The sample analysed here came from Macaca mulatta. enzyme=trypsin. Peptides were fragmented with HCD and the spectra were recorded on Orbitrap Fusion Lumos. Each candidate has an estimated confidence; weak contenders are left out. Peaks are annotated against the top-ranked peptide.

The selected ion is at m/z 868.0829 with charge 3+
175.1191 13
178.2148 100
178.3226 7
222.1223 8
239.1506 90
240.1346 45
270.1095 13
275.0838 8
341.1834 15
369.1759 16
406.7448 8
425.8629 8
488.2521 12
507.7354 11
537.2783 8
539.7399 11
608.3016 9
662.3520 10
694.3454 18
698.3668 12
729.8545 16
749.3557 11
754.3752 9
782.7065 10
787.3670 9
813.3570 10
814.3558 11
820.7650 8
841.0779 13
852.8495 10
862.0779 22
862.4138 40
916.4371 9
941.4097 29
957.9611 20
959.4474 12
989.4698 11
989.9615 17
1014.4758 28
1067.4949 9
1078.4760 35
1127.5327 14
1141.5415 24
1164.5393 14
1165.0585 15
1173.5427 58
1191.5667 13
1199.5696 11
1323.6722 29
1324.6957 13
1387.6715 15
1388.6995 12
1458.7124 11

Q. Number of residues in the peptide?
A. It contains 23 residues.

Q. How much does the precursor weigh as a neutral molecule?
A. A neutral mass of 2601.227 Da follows from (m/z − 1.00728) × 3.

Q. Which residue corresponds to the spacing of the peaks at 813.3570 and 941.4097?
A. Delta = 128.0527; match: glutamine (Q) (residue mass 128.0586).

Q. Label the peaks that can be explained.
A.
- 175.1191: y1
- 239.1506: b2-H2O
- 240.1346: b2-NH3
- 270.1095: int PDG
- 341.1834: int KPD
- 369.1759: int PDGV
- 537.2783: y5
- 539.7399: y9++
- 608.3016: b6-NH3
- 694.3454: y12++
- 729.8545: y13++
- 749.3557: y7-CH4SO
- 754.3752: b7-H2O
- 787.3670: y14++
- 813.3570: y7
- 862.0779: p-H2O+++
- 862.4138: p-NH3+++
- 941.4097: y8
- 989.4698: y17++
- 1014.4758: y9-CH4SO
- 1067.4949: y19++
- 1078.4760: y9
- 1141.5415: y21-CH4SO++
- 1164.5393: y21-H2O++
- 1173.5427: y21++
- 1191.5667: y10
- 1323.6722: y12-CH4SO
- 1387.6715: y12
- 1458.7124: y13

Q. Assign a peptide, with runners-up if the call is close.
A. QKPDGVFQEDAPVIHQEM(ox)TGGFR, probability 0.99

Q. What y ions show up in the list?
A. y1, y5, y7, y8, y9, y10, y12, y13, y14, y17, y19 and y21.